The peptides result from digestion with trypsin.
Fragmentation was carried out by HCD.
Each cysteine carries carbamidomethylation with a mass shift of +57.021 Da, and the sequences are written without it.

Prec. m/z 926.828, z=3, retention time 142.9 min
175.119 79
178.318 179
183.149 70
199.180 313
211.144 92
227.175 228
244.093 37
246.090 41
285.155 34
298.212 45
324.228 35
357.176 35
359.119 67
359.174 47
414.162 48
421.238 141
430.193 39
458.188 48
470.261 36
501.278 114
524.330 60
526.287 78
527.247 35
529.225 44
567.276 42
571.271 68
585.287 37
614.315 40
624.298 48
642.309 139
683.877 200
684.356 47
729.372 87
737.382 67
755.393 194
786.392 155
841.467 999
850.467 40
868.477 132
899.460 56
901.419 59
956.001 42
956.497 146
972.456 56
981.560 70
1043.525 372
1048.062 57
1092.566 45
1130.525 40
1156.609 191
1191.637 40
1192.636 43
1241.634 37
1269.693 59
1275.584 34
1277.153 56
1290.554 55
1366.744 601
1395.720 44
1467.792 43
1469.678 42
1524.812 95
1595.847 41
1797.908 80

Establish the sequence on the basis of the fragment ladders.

Given a precursor m/z of 926.828 and a charge of 3+, the neutral mass equals 2777.462 Da.

y ladder, read from the C-terminal end, beginning with water plus a proton (19.018):
y1 175.119: +156.101 = R
y ion 524.330: +349.211 = an unassigned stretch
y ion 841.467: +317.137 = perhaps M + W (order unknown)
y ion 956.497: +115.030 = D
y ion 1043.525: +87.028 = S
y ion 1156.609: +113.084 = L/I
y ion 1269.693: +113.084 = L/I
y ion 1366.744: +97.051 = P
y ion 1467.792: +101.048 = T
y ion 1524.812: +57.020 = G
y ion 1595.847: +71.035 = A
y ion 1797.908: +202.061 = perhaps A + M, or D + S (order unknown)
Difference between MH+ and the last y ion: 980.56 = an unassigned stretch

b ladder, starting at 1.007 for a proton, read from the N-terminus:
b2 227.175: +226.168 = tentatively L/I + L/I
b3 298.212: +71.037 = A
b5 470.261: +172.049 = perhaps D + G (order unknown)
b6 585.287: +115.026 = D
b7 684.356: +99.069 = V
b8 755.393: +71.037 = A
b9 868.477: +113.084 = L/I
b10 981.560: +113.083 = L/I

Partial sequence: <226.168>A<172.049>DVALL<202.061>AGTPLLSD<317.137><349.211>R. L = Leu or Ile.

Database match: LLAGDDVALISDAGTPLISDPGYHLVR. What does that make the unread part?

- LL: calculated 226.168, observed 226.168
- GD: calculated 172.048, observed 172.049
- SD: calculated 202.059, observed 202.061
- PGY: calculated 317.138, observed 317.137
- HLV: calculated 349.211, observed 349.211
Total: 2777.460 Da calculated, 2777.462 Da from the precursor.

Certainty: secure
Labelled peaks: y(1) 175.12, int(PL-CO) 183.15, a(2) 199.18, int(PL) 211.14, b(2) 227.18, int(AGD) 244.09, b(3) 298.21, int(PLI) 324.23, int(LAGD) 357.18, int(AGDD) 359.12, y(7)++ 421.24, b(5) 470.26, y(4) 524.33, int(PLISD) 526.29, b(6)-H2O 567.28, b(6) 585.29, y(12)++ 683.88, b(7) 684.36, b(8)-H2O 737.38, b(8) 755.39, y(7) 841.47, b(9)-H2O 850.47, b(9) 868.48, y(17)++ 899.46, y(18)++ 956.00, y(8) 956.50, b(10) 981.56, y(9) 1043.53, y(20)++ 1048.06, y(10) 1156.61, y(11) 1269.69, y(12) 1366.74, y(13) 1467.79, y(14) 1524.81, y(15) 1595.85, y(17) 1797.91